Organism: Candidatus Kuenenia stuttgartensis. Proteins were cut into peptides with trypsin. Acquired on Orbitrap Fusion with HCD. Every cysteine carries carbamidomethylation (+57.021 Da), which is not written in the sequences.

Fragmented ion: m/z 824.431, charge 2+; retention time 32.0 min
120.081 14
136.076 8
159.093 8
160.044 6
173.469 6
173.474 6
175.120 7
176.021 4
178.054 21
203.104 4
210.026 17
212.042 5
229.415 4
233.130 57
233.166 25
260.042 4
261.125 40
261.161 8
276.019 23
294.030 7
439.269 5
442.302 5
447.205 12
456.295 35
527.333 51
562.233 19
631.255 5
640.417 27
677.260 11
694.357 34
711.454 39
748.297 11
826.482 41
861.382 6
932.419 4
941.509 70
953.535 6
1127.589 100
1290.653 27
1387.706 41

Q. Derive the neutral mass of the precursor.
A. 1646.847 Da, calculated as (m/z − 1.00728) × 2.

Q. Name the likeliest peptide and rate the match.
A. FLPYWDDAIAPAIR
Assignment confidence: 99%
Also possible: n/a

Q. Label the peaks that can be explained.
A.
175.120 → y1
456.295 → y4
527.333 → y5
640.417 → y6
711.454 → y7
826.482 → y8
941.509 → y9
1127.589 → y10
1290.653 → y11
1387.706 → y12
694.357 → y12(2+)
261.161 → b2
439.269 → y4-NH3
233.166 → a2
233.130 → internal PY-CO
261.125 → internal PY
447.205 → internal PYW
562.233 → internal PYWD
677.260 → internal PYWDD
748.297 → internal PYWDDA
120.081 → imm. F
136.076 → imm. Y
159.093 → imm. W

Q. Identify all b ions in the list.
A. b2.